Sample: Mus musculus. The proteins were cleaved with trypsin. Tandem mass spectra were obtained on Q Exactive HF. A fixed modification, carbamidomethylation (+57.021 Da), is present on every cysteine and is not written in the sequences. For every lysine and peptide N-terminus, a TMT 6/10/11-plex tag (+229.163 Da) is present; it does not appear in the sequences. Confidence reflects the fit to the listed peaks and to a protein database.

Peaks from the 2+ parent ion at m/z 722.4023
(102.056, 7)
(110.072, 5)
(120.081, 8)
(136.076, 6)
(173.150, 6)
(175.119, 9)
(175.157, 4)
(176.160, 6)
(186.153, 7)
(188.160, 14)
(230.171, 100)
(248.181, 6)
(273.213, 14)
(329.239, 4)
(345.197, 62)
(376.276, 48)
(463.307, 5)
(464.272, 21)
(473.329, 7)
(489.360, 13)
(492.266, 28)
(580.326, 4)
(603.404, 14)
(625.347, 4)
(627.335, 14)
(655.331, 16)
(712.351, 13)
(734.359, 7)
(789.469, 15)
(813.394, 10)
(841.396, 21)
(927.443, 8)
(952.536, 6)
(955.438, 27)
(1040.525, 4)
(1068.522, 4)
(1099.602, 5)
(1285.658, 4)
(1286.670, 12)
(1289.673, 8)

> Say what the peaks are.
y1 +K = 376.276, y2 +I = 489.360, y3 +N = 603.404, y5 +GE = 789.469, y6 +Y = 952.536, y7 +F = 1099.602, b1 +D = 345.197, b2 +F = 492.266, b3 +Y = 655.331, b4 +G = 712.351, b5 +E = 841.396, b6 +N = 955.438, b7 +I = 1068.522, a2 = 464.272, a3 = 627.335, a5 = 813.394, a6 = 927.443, a7 = 1040.525, imm E = 102.056, imm F = 120.081, imm Y = 136.076, tag ion = 230.171

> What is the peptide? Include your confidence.
DFYGENIK 99%

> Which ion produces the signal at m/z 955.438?
m/z 955.438 = b6; the first 6 residues (DFYGEN), charge 1+.

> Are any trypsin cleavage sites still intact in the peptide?
The peptide contains none.

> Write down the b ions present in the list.
b1, b2, b3, b4, b5, b6 and b7.